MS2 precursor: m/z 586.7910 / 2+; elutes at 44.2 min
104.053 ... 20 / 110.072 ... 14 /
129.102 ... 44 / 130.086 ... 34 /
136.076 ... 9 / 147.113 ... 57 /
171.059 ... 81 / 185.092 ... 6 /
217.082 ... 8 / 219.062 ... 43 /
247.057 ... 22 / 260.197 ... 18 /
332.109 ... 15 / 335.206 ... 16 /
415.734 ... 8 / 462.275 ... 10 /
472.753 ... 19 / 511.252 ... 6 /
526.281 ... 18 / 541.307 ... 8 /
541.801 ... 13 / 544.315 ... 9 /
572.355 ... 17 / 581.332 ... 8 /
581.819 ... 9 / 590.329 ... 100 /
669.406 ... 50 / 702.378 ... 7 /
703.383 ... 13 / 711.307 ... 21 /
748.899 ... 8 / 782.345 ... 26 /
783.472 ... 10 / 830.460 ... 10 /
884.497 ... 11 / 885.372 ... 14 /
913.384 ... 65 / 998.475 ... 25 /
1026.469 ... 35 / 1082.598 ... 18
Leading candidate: (+42.01)-ADNPRDAMLK (99%)
Modifications: acetylation on the N-terminus | Molecular formula: C48H81N15O17S | Calculated monoisotopic mass: 1171.5656 Da | Share of listed intensity explained: 42% | Bond coverage: 6 of 9 | Protein: Septin-9 (Septin9, Q80UG5) | Organism: Mus musculus
Assigned peaks: 104.053 is imm M; 129.102 is y1-H2O; 130.086 is y1-NH3; 147.113 is y1; 260.197 is y2; 415.734 is y7++; 462.275 is y4; 472.753 is y8++; 711.307 is b6; 782.345 is b7; 830.460 is y7; 913.384 is b8; 998.475 is a9; 1026.469 is b9

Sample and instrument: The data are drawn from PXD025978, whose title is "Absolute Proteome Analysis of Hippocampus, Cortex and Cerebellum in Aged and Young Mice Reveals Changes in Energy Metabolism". The sample is from Mus musculus. The protease here was trypsin. Which instrument and fragmentation? Q Exactive HF and HCD.